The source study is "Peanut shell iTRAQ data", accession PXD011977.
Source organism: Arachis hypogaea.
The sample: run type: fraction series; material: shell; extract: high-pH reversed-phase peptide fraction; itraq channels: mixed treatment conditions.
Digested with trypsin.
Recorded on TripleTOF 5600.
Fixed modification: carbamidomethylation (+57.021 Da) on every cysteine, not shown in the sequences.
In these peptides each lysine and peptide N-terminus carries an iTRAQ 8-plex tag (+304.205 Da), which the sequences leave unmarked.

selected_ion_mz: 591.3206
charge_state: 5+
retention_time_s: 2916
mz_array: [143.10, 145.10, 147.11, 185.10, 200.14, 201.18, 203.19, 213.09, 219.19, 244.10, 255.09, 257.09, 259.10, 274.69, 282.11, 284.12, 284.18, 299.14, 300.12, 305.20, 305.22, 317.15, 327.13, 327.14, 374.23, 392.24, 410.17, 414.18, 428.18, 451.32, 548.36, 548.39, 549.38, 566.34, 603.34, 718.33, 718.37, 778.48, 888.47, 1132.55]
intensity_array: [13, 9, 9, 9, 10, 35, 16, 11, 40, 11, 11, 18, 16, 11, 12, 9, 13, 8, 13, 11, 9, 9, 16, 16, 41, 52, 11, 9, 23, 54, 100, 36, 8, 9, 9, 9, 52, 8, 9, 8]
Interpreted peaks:
y2++	274.69
int. PDS-H2O	282.11
int. APD	284.12
int. PDS	300.12
int. PND	327.13
b1	392.24
int. PDSQ	428.18
y1	451.32
y2	548.36
b3	603.34
b4	718.37
b6	888.47
First choice: SPNDIGADGIAFFIAAPDSQIPK (prob. 0.90)
Molecular formula: C120[13C]14H210N32[15N]2O40
Calculated monoisotopic mass: 2951.5854 Da
Cleavages seen: 6 of 22
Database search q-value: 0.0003
Species: Arachis hypogaea
Observed mass: 2951.567 Da